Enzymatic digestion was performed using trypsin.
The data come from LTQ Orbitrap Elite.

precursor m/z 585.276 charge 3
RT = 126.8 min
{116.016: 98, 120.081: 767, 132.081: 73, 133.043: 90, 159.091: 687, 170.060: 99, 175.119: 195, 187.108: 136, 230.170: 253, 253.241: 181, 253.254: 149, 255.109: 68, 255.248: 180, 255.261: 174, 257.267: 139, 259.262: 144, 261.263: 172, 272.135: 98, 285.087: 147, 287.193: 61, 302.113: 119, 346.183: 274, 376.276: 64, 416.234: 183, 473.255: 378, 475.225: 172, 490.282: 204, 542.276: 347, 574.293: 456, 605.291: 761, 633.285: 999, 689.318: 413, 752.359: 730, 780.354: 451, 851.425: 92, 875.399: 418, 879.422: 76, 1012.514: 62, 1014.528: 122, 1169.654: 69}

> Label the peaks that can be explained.
175.119 [y1]; 346.183 [y3]; 475.225 [y4]; 574.293 [y5]; 689.318 [y6]; 875.399 [y7]; 287.193 [b1]; 416.234 [b2]; 473.255 [b3]; 633.285 [b4]; 780.354 [b5]; 879.422 [b6]; 272.135 [y2-NH3]; 605.291 [a4]; 752.359 [a5]; 851.425 [a6]; 302.113 [internal WD]; 120.081 [immonium F]; 133.043 [immonium C(cam)]; 159.091 [immonium W]; 230.170 [whole tag]

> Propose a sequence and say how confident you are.
#1 (+229.16)-GEGC(+57.02)FVWDVEGNR: 99%

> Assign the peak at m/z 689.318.
The ion at m/z 689.318 is y6, corresponding to the last 6 residues (DVEGNR), charge 1+.

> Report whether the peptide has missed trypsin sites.
No missed cleavages.

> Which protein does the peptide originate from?
Ornithine aminotransferase (MGAL_10B065576, A0A8B6GMH2), residues 59 to 71; it is shared, with other genes numbering 2.

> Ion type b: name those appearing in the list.
b1, b2, b3, b4, b5 and b6.